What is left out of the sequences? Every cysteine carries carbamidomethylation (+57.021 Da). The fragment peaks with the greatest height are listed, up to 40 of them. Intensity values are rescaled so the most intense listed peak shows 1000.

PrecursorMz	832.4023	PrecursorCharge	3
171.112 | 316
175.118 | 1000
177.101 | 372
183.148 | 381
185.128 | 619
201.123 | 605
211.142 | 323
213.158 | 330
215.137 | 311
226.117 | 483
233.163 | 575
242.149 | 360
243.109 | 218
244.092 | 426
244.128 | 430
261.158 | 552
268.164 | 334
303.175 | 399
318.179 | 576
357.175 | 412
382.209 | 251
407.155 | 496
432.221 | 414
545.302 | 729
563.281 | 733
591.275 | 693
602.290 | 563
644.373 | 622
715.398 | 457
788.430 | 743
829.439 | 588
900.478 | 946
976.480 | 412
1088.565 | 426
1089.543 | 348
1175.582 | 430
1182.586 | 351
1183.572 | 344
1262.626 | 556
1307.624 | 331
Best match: AN[Deamidated]GYAIPAVNCTSSSTANAVLEAGR (fairly confident, 90%)
Error: +3.7 ppm
Backbone bonds with an ion: 14 of 24
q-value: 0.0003
Species: Phaeodactylum tricornutum
Order not shown by the fragments: A1-G3, A5-I6, P7-T12, S15-T16, A23-G24
Peak labels: 171.112 internal AV, 175.118 y1, 183.148 internal IP-CO, 185.128 internal AI, 211.142 internal IP, 213.158 internal VL, 244.092 b3, 268.164 internal PAV, 303.175 y3, 382.209 internal PAVN, 407.155 b4, 432.221 y4, 545.302 y5, 563.281 a6, 591.275 b6, 644.373 y6, 715.398 y7, 829.439 y8, 900.478 y9, 1088.565 y11, 1175.582 y12, 1262.626 y13

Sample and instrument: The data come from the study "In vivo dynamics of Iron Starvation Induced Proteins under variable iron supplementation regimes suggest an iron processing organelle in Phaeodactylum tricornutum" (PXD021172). The sample originates from Phaeodactylum tricornutum. Digestion was done with trypsin. Spectra were acquired on Q Exactive Plus.